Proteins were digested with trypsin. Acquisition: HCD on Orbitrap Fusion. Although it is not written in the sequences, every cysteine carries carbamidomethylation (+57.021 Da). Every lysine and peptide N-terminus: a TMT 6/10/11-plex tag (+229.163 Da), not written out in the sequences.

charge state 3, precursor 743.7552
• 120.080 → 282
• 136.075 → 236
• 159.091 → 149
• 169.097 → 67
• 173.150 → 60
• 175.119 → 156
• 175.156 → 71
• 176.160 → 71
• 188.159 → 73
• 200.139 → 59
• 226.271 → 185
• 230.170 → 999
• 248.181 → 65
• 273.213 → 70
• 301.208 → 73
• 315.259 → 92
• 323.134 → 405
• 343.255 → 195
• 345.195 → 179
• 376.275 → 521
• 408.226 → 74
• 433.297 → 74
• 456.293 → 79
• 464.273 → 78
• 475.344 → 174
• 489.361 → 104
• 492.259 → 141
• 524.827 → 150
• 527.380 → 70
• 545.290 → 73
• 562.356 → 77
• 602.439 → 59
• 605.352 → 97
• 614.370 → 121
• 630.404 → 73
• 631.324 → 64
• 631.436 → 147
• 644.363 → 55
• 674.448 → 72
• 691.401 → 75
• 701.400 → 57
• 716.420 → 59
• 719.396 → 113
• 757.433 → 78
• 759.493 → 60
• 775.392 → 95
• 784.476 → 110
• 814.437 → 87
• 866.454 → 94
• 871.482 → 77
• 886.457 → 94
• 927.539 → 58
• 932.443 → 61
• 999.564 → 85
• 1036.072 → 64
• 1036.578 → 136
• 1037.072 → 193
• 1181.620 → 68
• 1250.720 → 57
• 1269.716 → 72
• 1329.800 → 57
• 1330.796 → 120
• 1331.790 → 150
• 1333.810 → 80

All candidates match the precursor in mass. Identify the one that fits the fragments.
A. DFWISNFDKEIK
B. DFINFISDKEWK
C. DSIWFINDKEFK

Select B (DFINFISDKEWK). The number of matched b and y ions is 4 for A, 11 for B and 2 for C.

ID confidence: high, 99%
Peak assignments:
  120.08 immonium F
  159.09 immonium W
  230.17 tag ion
  345.20 b1
  376.28 y1
  464.27 a2
  492.26 b2
  524.83 y4^2
  562.36 y2
  605.35 b3
  691.40 y3
  719.40 b4
  866.45 b5
  1181.62 b8
  1250.72 y6